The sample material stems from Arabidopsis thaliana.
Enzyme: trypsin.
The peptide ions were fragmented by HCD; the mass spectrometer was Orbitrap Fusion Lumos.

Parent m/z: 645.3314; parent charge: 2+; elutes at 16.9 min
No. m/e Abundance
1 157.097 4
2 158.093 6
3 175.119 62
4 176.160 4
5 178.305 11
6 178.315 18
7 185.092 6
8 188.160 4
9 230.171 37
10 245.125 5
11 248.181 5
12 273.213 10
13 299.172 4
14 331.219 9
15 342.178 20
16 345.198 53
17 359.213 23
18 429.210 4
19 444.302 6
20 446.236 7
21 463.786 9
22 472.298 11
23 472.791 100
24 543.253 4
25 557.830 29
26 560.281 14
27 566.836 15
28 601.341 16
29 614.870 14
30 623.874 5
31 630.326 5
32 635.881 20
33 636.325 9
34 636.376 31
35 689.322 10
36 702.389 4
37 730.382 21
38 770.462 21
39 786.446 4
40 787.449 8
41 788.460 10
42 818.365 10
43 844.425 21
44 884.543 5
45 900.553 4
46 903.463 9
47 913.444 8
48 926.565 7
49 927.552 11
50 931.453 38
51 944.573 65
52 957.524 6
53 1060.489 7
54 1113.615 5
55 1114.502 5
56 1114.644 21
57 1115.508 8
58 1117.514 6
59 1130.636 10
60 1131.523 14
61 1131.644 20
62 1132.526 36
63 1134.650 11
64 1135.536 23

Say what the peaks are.
175.12: y1
931.45: b6
230.17: whole tag
359.21: b1
844.43: b5
730.38: b4
342.18: y3-NH3
601.34: b3
560.28: y5
472.30: b2
818.37: y7
689.32: y6
636.33: precursor-H2O^2+
331.22: a1
903.46: a6
913.44: b6-H2O
446.24: y4
158.09: y1-NH3
444.30: a2
245.13: y2-NH3
543.25: y5-NH3
702.39: a4
429.21: y4-NH3

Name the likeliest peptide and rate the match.
1. (tmt)-EIEENSPSR [0.99]